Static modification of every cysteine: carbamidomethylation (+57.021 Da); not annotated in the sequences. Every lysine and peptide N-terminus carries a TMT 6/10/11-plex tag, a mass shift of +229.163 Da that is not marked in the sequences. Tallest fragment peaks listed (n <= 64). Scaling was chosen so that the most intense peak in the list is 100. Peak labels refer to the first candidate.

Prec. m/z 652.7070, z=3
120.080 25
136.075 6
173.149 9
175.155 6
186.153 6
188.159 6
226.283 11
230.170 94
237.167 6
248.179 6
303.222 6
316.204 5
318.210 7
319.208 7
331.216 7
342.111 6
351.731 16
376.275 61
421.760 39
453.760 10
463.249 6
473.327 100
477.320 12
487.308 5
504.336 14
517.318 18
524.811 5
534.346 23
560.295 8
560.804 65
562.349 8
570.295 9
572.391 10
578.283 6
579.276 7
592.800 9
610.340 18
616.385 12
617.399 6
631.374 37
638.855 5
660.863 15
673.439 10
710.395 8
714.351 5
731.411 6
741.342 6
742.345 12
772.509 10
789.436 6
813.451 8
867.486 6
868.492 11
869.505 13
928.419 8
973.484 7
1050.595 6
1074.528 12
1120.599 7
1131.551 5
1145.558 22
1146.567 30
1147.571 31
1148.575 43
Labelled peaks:
473.33 y(2)
230.17 cleaved tag
376.28 y(1)
631.37 precursor-CH4SO 3+
572.39 y(3)
772.51 y(5)
453.76 b(4) 2+
673.44 y(4)
592.80 b(6) 2+
1120.60 b(6)-CH4SO
1050.60 y(7)
136.08 Y immonium
237.17 y(2) 2+
Match: M(+15.99)KGDYDVTVPK 99%
Mods: oxidation on M1
Formula: C79[13C]12H149N16[15N]3O25S
Precursor mass error: -0.7 ppm
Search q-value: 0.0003
Protein match: Neuroblast differentiation-associated protein AHNAK (AHNAK, Q09666)
Measured neutral mass: 1955.099 Da
Stretches of unproven order: M1-D4, Y5-D6

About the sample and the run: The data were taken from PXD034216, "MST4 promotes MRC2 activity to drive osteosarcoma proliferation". Sample organism: Homo sapiens. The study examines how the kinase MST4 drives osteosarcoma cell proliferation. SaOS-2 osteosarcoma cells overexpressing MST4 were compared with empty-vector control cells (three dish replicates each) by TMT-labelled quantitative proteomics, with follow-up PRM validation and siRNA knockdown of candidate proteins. The sample: strain: SaOS-2; material: osteosarcoma cells; tmt mix: MST4 overexpression and empty vector control, three replicates each. Protease for the digest: trypsin. Instrument used: Orbitrap Fusion. Fragmentation used: HCD.